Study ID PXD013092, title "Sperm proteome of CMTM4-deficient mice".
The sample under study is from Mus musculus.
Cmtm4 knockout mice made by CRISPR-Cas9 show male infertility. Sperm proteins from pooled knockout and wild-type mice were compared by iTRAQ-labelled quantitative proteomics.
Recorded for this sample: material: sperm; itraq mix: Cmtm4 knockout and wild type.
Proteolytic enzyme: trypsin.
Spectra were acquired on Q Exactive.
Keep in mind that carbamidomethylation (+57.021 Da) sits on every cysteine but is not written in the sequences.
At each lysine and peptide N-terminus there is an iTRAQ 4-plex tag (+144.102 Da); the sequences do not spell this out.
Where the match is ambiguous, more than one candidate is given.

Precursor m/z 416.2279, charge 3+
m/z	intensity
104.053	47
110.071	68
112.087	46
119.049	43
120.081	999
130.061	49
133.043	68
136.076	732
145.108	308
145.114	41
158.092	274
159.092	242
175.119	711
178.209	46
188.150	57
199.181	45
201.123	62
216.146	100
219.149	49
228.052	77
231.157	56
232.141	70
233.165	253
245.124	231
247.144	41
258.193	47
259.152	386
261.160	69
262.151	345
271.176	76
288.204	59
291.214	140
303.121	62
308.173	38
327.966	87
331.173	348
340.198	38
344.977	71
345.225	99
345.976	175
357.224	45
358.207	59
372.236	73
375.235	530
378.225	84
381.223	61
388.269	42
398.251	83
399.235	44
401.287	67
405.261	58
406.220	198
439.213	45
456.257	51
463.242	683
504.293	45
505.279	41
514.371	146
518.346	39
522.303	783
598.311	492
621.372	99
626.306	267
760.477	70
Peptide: NFGYVFLSR
Conf.: 99%
PTMs: only the fixed ones
Theoretical neutral mass: 1245.6628 Da
Bonds covered: 8 of 8
Source protein: Phospholipid-transporting ATPase IK (Atp8b3, Q6UQ17)
Residues: 513-521
Observed mass: 1245.662 Da
Stretches of unproven order: none
Interpreted peaks: 175.119: y1 | 262.151: y2 | 375.235: y3 | 522.303: y4 | 621.372: y5 | 259.152: b1 | 406.220: b2 | 463.242: b3 | 626.306: b4 | 158.092: y1-17 | 245.124: y2-17 | 357.224: y3-18 | 358.207: y3-17 | 504.293: y4-18 | 505.279: y4-17 | 231.157: a1 | 378.225: a2 | 598.311: a4 | 201.123: internal LS | 219.149: internal VF-28 | 233.165: internal FL-28 | 247.144: internal VF | 261.160: internal FL | 112.087: immonium R-17 | 120.081: immonium F | 136.076: immonium Y | 145.108: whole tag